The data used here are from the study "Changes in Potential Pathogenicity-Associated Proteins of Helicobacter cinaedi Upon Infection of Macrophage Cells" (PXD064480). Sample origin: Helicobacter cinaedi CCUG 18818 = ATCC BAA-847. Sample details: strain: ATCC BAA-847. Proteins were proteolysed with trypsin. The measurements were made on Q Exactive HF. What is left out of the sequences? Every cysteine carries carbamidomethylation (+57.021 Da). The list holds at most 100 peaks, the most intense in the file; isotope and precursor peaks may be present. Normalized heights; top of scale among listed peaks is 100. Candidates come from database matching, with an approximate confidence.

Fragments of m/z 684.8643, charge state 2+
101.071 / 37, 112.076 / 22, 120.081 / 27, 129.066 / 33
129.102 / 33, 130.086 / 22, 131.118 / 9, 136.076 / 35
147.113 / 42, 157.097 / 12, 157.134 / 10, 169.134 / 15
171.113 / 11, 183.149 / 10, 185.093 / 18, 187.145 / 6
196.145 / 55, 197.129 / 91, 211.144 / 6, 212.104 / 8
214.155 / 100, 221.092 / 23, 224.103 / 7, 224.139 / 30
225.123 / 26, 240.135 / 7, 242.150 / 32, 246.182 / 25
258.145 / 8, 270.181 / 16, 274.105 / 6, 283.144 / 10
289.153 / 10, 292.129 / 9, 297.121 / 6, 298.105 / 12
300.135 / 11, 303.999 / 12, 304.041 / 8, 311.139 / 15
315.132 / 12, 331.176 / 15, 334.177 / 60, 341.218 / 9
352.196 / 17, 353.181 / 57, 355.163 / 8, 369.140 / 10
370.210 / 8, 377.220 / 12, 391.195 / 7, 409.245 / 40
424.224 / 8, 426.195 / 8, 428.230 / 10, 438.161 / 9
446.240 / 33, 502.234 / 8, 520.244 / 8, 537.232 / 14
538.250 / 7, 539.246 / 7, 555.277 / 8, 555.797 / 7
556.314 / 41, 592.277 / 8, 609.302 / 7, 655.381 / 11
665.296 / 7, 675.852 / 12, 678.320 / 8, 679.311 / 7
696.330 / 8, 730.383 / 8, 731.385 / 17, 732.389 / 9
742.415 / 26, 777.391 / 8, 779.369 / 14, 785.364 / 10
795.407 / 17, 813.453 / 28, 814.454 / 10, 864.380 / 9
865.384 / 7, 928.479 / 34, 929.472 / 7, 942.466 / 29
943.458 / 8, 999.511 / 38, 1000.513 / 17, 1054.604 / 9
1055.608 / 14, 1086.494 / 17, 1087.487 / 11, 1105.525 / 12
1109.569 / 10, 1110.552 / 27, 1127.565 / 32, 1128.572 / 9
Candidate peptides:
1. QIQADASVFYVK	0.99
Elemental formula: C63H97N15O19
Error: +4.0 ppm
Matched intensity: 58%
Cleavages seen: 10 of 11
Protein: Ferritin-like protein (napA, A0AAI8MLH8)
Species: Helicobacter cinaedi
Precursor neutral mass: 1367.714 Da
Stretches of unproven order: Q1-I2
Peak assignments:
* 214.155 = a2
* 334.177 = internal SVF
* 353.181 = b3-NH3
* 147.113 = y1
* 556.314 = y4
* 409.245 = y3
* 999.511 = y9
* 101.071 = a1
* 136.076 = Imm-Y
* 928.479 = y8
* 129.102 = y1-H2O
* 1127.565 = y10
* 242.150 = b2
* 224.139 = b2-H2O
* 942.466 = b9-H2O
* 813.453 = y7
* 120.081 = Imm-F
* 1110.552 = y10-NH3
* 225.123 = b2-NH3
* 742.415 = y6
* 246.182 = y2
* 130.086 = y1-NH3
* 795.407 = b8-H2O
* 352.196 = b3-H2O
* 1000.513 = y9 M+1
* 311.139 = internal FY
* 675.852 = p-H2O++
* 1105.525 = b10-H2O
* 315.132 = internal QAD
* 655.381 = y5
* 814.454 = y7 M+1
* 283.144 = internal FY-CO
* 1109.569 = y10-H2O
* 1128.572 = y10 M+1
* 258.145 = internal ASV
* 696.330 = b7-H2O
* 943.458 = b9-NH3
* 370.210 = b3
* 424.224 = b4-NH3
* 539.246 = b5-NH3
* 240.135 = internal ASV-H2O
* 609.302 = b6-H2O
* 274.105 = internal DAS